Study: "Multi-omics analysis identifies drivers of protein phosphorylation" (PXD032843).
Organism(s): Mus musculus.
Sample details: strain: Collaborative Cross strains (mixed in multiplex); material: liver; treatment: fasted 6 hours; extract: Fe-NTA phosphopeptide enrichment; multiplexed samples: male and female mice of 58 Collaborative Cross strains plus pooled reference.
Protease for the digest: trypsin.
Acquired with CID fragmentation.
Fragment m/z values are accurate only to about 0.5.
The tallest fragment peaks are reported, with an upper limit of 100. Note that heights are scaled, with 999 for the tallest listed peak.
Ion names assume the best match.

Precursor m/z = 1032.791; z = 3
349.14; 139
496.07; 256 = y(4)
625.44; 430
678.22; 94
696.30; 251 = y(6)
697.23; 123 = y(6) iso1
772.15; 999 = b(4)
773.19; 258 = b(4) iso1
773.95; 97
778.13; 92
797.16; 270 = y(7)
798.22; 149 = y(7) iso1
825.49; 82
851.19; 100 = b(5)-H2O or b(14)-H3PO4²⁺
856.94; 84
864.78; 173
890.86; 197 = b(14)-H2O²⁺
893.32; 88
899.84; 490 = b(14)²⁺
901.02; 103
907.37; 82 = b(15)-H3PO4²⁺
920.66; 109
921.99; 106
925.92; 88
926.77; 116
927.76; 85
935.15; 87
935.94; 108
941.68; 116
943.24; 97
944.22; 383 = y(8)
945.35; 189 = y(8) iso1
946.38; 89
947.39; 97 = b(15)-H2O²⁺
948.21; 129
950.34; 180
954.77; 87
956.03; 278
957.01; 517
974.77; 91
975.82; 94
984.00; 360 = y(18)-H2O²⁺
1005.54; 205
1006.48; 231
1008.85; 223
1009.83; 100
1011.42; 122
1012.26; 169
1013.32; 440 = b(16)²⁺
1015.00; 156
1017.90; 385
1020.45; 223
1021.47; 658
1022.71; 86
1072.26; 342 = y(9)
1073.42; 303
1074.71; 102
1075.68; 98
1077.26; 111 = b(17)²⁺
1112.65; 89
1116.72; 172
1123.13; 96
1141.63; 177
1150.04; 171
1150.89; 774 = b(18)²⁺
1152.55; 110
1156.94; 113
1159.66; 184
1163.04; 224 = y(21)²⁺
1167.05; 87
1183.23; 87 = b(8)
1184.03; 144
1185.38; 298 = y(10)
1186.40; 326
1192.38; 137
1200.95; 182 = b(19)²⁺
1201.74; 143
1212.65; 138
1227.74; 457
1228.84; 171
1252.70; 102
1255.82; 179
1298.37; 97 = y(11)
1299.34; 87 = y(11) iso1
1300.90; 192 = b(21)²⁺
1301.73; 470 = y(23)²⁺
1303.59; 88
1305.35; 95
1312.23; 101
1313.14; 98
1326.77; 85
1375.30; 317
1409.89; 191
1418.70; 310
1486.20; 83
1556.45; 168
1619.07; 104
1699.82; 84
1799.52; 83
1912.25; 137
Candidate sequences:
* [TMT6plex]-S[Phospho]PM[Oxidation]MPENAENEGDALLQFTAEFSSR (0.50)
* [TMT6plex]-S[Phospho]PMM[Oxidation]PENAENEGDALLQFTAEFSSR (0.50)
The doubt is over which residue is modified.
From protein: FAS-associated factor 1 (Faf1, P54731) | Protein positions: 319-343 | Organism: Mus musculus